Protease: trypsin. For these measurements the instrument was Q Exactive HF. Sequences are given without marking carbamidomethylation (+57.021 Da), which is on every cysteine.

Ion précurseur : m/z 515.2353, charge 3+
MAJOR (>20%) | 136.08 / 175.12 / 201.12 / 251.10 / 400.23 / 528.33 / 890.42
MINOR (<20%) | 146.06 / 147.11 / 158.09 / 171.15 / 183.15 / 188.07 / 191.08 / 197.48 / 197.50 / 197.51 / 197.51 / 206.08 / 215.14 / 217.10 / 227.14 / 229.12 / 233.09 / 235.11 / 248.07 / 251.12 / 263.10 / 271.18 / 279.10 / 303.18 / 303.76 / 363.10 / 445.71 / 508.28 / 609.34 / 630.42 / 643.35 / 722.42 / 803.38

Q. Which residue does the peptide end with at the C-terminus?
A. R, arginine.

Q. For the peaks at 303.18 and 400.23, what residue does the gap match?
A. The residue mass of proline (P) is 97.05, which matches the gap of 97.05.

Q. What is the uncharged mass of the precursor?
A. First m/z − 1.00728, then × 3: 1542.684 Da.

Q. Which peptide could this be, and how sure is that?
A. DYFDISCDKPQR
Probability: 0.99

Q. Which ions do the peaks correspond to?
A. 175.12 (y1), 303.18 (y2), 400.23 (y3), 528.33 (y4), 643.35 (y5), 803.38 (y6), 890.42 (y7), 445.71 (y7²⁺), 279.10 (b2), 158.09 (y1-NH3), 251.10 (a2), 201.12 (int. IS), 229.12 (int. DI), 235.11 (int. FD-CO), 248.07 (int. SC), 263.10 (int. FD), 363.10 (int. SCD), 136.08 (immonium Y)

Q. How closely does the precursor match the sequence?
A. Referenced to the computed m/z of 515.2330, the error is +4.4 ppm.

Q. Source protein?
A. Uncharacterized protein (A0A3Q2LB81), residues 171 to 182.

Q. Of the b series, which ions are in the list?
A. b2.